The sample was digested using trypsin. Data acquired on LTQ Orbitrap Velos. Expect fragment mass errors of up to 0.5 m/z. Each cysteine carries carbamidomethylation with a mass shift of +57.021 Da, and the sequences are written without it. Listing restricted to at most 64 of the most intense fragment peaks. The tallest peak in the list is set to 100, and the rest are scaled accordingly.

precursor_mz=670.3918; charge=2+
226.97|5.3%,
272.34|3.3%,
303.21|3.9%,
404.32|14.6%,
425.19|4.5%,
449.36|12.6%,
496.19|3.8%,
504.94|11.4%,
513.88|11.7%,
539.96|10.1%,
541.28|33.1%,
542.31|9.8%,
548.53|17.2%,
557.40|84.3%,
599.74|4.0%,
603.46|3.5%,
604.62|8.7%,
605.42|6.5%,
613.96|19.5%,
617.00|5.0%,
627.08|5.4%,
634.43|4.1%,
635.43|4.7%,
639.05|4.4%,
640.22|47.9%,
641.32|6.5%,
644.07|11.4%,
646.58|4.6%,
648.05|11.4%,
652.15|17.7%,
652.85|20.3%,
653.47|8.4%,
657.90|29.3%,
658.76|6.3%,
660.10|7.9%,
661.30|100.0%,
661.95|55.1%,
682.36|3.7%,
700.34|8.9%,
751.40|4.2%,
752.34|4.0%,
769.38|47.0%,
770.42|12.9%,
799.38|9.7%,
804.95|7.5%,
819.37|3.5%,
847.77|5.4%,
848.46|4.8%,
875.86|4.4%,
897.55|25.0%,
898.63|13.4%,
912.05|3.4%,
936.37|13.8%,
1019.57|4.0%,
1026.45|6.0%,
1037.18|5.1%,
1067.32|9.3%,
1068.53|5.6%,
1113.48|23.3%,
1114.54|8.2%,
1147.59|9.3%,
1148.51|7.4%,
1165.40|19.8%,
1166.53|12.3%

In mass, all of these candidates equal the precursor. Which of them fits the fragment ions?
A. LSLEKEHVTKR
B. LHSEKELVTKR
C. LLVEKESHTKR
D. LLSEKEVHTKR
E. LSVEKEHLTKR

Choose D, LLSEKEVHTKR. Looking at matched b and y ions, we get 13 for A, 6 for B, 11 for C, 18 for D and 7 for E.

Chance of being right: 99%
Interpreted peaks: {"226.97": "b2", "303.21": "y2", "404.32": "y3", "425.19": "b4-18", "449.36": "y7^2", "504.94": "y8-18^2", "513.88": "y8^2", "541.28": "y4", "542.31": "y4 M+1", "557.40": "y9^2", "613.96": "y10^2", "640.22": "y5", "641.32": "y5 M+1", "661.30": "precursor-18^2", "682.36": "b6-18", "700.34": "b6", "751.40": "y6-18", "769.38": "y6", "770.42": "y6 M+1", "799.38": "b7", "897.55": "y7", "898.63": "y7 M+1", "936.37": "b8", "1019.57": "b9-18", "1026.45": "y8", "1113.48": "y9", "1114.54": "y9 M+1", "1147.59": "b10-18", "1165.40": "b10", "1166.53": "b10 M+1"}